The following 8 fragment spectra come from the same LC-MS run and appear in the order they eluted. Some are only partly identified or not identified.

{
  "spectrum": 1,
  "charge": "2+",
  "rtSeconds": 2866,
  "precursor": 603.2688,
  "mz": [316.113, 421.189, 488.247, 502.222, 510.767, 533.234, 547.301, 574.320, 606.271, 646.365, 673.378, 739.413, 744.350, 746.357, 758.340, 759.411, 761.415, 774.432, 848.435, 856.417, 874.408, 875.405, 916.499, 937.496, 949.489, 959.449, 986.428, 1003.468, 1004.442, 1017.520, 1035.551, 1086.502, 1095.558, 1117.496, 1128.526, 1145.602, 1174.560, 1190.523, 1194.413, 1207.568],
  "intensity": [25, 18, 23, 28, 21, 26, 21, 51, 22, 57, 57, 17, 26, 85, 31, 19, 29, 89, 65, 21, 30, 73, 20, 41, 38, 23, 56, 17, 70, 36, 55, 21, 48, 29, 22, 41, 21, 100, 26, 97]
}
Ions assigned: nothing assigned
Candidate sequences: unassigned
Observed mass: 1204.523 Da

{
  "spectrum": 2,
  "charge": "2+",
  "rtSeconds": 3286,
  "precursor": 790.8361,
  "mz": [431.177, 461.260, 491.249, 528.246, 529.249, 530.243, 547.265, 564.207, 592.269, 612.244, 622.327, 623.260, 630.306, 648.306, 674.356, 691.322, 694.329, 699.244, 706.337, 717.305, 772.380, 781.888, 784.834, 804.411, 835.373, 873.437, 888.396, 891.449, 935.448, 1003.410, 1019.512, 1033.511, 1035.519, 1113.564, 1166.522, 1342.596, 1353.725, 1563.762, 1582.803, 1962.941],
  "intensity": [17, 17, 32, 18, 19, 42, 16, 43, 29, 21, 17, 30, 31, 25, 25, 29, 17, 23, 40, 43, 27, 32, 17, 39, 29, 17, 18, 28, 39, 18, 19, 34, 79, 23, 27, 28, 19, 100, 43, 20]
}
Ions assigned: nothing assigned
Candidate sequences: not identified
Observed mass: 1579.658 Da

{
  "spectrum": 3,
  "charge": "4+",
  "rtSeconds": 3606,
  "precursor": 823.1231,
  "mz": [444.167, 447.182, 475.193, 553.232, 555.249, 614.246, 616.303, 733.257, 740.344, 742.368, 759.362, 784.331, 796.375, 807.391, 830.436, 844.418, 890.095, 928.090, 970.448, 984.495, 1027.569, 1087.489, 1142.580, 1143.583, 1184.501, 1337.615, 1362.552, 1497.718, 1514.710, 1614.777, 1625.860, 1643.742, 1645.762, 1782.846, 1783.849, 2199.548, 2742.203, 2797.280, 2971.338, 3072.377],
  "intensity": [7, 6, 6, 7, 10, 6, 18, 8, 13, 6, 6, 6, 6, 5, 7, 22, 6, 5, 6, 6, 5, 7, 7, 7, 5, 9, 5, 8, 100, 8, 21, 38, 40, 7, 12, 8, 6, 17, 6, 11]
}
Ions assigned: 830.436 -> y7, 616.303 -> y11^2, 1514.710 -> y14, 807.391 -> y15^2, 890.095 -> y25^3, 2797.280 -> y26, 3072.377 -> y28-NH3, 733.257 -> b6-H2O, 1362.552 -> b12-H2O
Candidate sequences: {"EAEYEESVAKEDQPAVPGETQGDSYFTGKK": 0.60}
Observed mass: 3288.463 Da

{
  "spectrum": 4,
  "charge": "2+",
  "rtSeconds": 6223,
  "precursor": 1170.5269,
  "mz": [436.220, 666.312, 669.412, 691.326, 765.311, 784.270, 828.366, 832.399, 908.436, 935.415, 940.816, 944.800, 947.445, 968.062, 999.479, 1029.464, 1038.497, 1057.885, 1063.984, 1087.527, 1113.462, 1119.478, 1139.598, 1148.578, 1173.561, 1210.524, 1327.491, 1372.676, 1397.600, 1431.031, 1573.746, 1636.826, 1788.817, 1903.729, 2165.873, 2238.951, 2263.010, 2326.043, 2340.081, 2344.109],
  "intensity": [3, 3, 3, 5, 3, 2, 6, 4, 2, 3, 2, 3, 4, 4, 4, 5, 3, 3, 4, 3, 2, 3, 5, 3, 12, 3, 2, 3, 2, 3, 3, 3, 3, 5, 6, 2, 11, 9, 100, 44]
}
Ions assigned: nothing assigned
Candidate sequences: unassigned
Observed mass: 2339.039 Da

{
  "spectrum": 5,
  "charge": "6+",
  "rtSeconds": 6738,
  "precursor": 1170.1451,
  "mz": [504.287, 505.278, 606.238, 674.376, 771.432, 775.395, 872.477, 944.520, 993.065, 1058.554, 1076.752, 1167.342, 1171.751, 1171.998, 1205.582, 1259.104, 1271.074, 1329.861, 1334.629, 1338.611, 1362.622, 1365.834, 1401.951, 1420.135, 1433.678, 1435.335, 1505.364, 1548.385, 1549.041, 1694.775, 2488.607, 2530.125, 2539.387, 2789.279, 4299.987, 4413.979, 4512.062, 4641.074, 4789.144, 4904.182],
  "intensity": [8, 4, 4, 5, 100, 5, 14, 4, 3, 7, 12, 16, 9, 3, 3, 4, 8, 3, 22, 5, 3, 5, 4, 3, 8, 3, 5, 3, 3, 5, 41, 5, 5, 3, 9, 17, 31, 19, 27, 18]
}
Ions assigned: nothing assigned
Candidate sequences: unknown
Observed mass: 7014.827 Da

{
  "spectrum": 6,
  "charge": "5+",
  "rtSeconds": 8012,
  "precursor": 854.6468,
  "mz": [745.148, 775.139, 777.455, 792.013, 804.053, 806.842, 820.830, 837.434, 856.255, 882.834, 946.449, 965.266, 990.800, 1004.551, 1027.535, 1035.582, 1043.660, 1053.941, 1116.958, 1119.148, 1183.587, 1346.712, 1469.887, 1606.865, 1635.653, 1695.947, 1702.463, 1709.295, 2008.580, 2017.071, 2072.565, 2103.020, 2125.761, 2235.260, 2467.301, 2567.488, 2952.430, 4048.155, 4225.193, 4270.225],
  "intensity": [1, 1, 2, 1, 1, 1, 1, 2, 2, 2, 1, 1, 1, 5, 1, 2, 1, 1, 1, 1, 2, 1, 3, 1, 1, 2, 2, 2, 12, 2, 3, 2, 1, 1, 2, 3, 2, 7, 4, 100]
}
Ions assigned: nothing assigned
Candidate sequences: not identified
Observed mass: 4268.198 Da

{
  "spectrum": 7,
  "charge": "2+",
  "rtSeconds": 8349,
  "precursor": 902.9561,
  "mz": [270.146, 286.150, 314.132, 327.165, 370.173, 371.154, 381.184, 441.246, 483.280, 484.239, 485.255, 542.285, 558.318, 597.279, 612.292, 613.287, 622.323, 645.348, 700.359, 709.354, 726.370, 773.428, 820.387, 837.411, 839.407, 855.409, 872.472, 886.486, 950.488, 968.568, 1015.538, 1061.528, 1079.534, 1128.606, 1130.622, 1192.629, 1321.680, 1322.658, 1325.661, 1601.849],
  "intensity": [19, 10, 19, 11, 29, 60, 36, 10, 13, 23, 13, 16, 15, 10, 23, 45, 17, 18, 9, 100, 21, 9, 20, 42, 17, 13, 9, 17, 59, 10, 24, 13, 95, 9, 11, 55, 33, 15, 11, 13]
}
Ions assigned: 1079.534 -> y10, 1192.629 -> y11, 645.348 -> y12^2, 613.287 -> b6, 726.370 -> b7, 837.411 -> y8-NH3, 1061.528 -> y10-H2O
Candidate sequences: {"FSPPSPLPQAVFSTSSR": 0.30}
Observed mass: 1803.898 Da

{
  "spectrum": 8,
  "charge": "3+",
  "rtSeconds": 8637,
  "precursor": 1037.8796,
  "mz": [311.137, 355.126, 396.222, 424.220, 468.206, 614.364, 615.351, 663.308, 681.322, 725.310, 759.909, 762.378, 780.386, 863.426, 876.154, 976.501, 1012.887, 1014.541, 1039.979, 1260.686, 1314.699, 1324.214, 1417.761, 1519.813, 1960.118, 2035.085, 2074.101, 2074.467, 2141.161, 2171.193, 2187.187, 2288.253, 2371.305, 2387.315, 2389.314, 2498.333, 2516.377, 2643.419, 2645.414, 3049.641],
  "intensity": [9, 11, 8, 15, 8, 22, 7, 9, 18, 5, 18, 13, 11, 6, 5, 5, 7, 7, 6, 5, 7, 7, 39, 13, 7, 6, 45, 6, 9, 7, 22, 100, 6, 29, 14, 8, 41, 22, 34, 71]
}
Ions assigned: nothing assigned
Candidate sequences: no confident match
Observed mass: 3110.617 Da

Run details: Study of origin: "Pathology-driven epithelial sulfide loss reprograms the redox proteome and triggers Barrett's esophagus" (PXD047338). Organism(s): Homo sapiens. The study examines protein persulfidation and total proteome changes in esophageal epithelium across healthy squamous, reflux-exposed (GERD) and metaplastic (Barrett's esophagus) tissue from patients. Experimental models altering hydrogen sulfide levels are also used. The sample: material: esophageal biopsy. Digestion protease: trypsin. Measured on timsTOF Pro 2.